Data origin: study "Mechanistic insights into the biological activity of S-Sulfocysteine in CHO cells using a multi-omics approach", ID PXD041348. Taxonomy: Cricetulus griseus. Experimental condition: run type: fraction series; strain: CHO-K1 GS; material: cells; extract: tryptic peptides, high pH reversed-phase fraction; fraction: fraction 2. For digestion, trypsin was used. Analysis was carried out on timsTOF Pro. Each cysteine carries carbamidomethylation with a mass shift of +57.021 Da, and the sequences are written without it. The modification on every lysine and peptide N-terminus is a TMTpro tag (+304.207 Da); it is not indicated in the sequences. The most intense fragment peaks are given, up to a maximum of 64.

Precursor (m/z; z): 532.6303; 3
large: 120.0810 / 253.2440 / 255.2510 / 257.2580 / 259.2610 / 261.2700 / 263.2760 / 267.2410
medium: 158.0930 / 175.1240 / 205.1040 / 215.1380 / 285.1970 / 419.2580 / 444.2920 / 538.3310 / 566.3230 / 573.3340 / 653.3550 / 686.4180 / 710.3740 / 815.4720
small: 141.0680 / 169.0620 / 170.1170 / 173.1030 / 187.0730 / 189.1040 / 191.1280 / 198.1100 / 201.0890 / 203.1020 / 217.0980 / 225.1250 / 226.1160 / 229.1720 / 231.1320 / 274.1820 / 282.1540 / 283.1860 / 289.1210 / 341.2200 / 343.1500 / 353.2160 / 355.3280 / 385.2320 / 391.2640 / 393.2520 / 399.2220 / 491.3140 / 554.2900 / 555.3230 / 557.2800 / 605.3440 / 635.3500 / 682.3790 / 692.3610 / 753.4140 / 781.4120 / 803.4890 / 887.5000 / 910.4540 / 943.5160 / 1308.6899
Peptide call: NFSGAELEGLVR
Match confidence: 99%
Alternative assignments: -
Modified residues: only the fixed ones; Share of listed intensity explained: 36%; Cleavages seen: 9 of 11; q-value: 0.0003; Measured neutral mass: 1594.869 Da; Residues the ladder does not order: G9-L10, V11-R12
Fragment ions: 120.0810 Imm-F, 419.2580 b1, 573.3340 y5, 710.3740 b4, 686.4180 y6, 444.2920 y4, 566.3230 b2, 158.0930 y1-NH3, 538.3310 a2, 653.3550 b3, 753.4140 a5, 391.2640 a1, 943.5160 y9, 555.3230 y5-H2O, 781.4120 b5, 682.3790 a4, 910.4540 b6, 399.2220 y7-H2O^2, 274.1820 y2, 692.3610 b4-H2O, 635.3500 b3-H2O